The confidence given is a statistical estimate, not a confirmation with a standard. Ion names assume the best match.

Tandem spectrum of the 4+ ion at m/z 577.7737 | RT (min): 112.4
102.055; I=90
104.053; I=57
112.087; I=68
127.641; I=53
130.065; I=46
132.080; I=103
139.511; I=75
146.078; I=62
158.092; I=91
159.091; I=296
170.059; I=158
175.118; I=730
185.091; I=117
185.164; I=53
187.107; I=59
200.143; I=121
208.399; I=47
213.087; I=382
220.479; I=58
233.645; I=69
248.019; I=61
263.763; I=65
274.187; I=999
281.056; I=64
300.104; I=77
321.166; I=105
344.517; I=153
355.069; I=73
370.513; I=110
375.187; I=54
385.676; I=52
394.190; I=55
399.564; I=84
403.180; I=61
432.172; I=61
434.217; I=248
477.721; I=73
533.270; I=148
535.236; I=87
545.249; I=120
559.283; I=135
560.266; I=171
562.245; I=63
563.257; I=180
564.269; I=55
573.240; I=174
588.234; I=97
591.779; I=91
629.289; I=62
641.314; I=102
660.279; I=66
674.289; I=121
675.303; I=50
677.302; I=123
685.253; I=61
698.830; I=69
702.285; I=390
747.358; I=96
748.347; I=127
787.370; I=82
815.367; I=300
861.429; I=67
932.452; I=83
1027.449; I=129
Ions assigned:
y1 +R 175.118
y3 +MQ 434.217
y4 +E 563.257
y5 +N 677.302
y6 +A 748.347
y7 +L 861.429
y8 +A 932.452
y9++ +D[Cation:Na] 535.236
y10++ +I 591.779
y11++ +V 641.314
y12++ +D 698.830
y13++ +P 747.358
b4 573.240
b5 +E 702.285
b6 +L 815.367
b8 +PD 1027.449
y1-NH3 158.092
y4-H2O 545.249
y5-NH3 660.279
b5-NH3 685.253
a5 674.289
a6 787.370
internal PD-CO 185.091
internal PD 213.087
internal PDVID[Cation:Na] 562.245
imm(E) 102.055
imm(M) 104.053
imm(R-NH3) 112.087
imm(W) 159.091
Proposed peptide: WDRDELPDVIDALANEMQR with a sodium ion in place of a proton (+21.982 Da) (unlocalised), highly likely
From protein: Glycerol-3-phosphate acyltransferase (plsB, P58130)
Location: 657-675

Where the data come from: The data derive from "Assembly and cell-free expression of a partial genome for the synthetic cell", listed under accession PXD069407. Experimental condition: material: cell-free expression reaction (PURE system); time: 16 h at 37 °C; extract: tryptic digest. Proteins were cut into peptides with trypsin. Acquisition instrument: Q Exactive.